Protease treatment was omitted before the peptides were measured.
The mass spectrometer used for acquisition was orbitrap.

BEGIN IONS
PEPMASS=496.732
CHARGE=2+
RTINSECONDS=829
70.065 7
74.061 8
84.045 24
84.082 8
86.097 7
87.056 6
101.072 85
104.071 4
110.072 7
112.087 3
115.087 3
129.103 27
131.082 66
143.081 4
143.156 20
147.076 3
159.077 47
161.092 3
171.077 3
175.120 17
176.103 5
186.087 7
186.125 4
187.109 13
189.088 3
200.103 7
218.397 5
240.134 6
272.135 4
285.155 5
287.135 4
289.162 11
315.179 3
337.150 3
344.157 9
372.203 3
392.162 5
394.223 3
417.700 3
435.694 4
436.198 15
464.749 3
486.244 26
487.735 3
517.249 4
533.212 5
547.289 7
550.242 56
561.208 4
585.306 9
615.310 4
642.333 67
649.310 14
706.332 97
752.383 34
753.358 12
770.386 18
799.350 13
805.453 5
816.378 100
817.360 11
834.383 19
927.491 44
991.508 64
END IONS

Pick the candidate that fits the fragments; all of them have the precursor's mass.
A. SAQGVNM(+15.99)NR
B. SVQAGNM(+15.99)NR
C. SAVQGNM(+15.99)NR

A: SAQGVNM(+15.99)NR. b and y ion matches: 11 for A, 5 for B and 7 for C.

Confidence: high
What each peak is:
175.120,y1 +R
289.162,y2 +N
436.198,y3 +M(+15.99)
550.242,y4 +N
649.310,y5 +V
706.332,y6 +G
834.383,y7 +Q
417.700,y7++
159.077,b2 +SA
287.135,b3 +Q
344.157,b4 +G
272.135,y2-NH3
372.203,y3-CH4SO
486.244,y4-CH4SO
533.212,y4-NH3
642.333,y6-CH4SO
770.386,y7-CH4SO
817.360,y7-NH3
131.082,a2
285.155,int(QGV)
84.045,imm. Q-NH3
87.056,imm. N
101.072,imm. Q
112.087,imm. R-NH3